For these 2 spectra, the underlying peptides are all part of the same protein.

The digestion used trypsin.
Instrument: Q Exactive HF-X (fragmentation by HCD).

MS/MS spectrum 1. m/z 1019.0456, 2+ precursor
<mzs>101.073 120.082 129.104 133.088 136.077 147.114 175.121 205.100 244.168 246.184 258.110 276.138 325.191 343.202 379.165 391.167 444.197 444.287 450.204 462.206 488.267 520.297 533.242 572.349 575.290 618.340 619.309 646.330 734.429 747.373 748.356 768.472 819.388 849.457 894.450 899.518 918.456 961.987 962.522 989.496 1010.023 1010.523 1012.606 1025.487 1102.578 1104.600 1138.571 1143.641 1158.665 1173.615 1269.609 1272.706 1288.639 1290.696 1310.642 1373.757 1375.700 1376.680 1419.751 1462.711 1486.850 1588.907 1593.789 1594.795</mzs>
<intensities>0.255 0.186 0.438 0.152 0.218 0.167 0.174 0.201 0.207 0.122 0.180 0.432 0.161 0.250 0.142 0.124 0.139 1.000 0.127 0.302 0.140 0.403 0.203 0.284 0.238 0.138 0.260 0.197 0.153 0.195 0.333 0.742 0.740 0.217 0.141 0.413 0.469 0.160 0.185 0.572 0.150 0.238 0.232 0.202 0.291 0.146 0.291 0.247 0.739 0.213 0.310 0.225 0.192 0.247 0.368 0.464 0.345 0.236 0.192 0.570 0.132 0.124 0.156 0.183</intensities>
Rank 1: YSQATITNPVIDTLPFTR (0.99)
Assignments:
101.073	immonium Q
120.082	immonium F
136.077	immonium Y
175.121	y1
379.165	b3
450.204	b4
520.297	y4
533.242	b5-H2O
646.330	b6-H2O
734.429	y6
747.373	b7-H2O
748.356	b7-NH3
849.457	y7
1010.523	p-NH3++
1158.665	y10
1272.706	y11
1373.757	y12
1486.850	y13
Further peaks fit a co-eluting peptide: GFAADISSDALAVAEMNAQR (2+), giving b2 205.100, b3 276.138, b5 462.206, b6 575.290, y5 619.309, y7 819.388, y8 918.456, y9 989.496, y10 1102.578, y11 1173.615, y12 1288.639, y14 1462.711

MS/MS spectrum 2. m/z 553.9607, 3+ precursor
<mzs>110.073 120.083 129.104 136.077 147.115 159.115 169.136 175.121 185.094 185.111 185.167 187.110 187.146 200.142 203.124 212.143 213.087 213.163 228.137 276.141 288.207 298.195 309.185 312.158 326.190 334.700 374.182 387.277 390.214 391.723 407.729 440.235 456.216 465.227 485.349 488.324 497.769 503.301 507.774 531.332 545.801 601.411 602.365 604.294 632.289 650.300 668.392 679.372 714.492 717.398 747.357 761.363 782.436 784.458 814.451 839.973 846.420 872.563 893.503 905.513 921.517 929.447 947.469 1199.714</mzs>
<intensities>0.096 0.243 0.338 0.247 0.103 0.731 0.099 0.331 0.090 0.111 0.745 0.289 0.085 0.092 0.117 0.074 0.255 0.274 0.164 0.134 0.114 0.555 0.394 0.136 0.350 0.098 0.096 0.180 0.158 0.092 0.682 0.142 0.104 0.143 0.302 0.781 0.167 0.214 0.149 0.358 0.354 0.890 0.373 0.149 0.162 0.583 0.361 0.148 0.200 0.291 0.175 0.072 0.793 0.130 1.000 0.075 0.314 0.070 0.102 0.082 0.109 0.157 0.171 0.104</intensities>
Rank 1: KWYGDPVPDVIQSR (0.99)
Assignments:
136.077	immonium Y
175.121	y1
312.158	DPV internal
374.182	b6++
390.214	y3
407.729	y7++
503.301	y4
602.365	y5
632.289	b5-H2O
650.300	b5
717.398	y6
747.357	b6
814.451	y7
846.420	b7
Further peaks fit a co-eluting peptide: SVM(ox)KPTEGTILTVIR (3+), giving b2 187.110, y2 288.207, y3 387.277, y4 488.324, y5 601.411, y6 714.492, y8 872.563, y11 1199.714

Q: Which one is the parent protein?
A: DNA polymerase III PolC-type (polC, A0AB35G065, Leuconostoc gelidum).

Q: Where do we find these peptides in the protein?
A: YSQATITNPVIDTLPFTR (519-536), KWYGDPVPDVIQSR (833-846).

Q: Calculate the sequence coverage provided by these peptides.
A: 2% of the sequence (32 out of 1437 residues).